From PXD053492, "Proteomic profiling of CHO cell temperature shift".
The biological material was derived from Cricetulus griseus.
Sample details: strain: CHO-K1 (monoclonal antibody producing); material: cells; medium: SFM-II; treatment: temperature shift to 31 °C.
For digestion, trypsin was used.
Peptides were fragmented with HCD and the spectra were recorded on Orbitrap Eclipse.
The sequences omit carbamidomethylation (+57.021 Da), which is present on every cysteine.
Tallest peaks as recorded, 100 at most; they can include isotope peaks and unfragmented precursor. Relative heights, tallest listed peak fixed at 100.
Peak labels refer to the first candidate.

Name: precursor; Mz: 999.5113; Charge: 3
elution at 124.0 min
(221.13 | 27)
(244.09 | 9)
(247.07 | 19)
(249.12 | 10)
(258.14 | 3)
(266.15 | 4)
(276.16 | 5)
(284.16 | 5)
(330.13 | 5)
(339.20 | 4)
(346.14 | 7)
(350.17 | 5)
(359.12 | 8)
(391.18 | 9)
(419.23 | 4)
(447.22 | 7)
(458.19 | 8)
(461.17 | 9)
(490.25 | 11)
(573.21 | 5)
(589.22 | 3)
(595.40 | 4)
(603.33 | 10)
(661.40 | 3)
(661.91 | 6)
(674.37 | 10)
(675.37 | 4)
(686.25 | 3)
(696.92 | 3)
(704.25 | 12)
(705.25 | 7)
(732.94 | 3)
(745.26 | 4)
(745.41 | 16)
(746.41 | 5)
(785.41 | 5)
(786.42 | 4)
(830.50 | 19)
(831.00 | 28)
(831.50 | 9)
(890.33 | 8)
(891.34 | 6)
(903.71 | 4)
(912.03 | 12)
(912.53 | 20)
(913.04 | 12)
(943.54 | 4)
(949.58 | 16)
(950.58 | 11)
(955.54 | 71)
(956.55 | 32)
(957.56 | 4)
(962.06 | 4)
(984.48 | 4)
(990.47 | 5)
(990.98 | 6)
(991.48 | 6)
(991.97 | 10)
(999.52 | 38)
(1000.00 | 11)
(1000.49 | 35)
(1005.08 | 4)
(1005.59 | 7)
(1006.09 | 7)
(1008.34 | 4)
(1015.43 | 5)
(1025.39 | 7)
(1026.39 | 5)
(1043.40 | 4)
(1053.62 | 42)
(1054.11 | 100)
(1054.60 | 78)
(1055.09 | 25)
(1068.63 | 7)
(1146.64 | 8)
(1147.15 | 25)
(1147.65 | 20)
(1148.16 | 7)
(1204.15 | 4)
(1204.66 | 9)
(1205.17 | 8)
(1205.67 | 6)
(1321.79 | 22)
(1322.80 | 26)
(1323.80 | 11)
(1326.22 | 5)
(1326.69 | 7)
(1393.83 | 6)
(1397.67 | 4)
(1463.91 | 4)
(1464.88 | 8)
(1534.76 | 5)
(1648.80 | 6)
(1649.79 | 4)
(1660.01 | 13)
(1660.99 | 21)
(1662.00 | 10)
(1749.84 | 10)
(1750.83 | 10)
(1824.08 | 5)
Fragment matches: none
Top hit: no confident match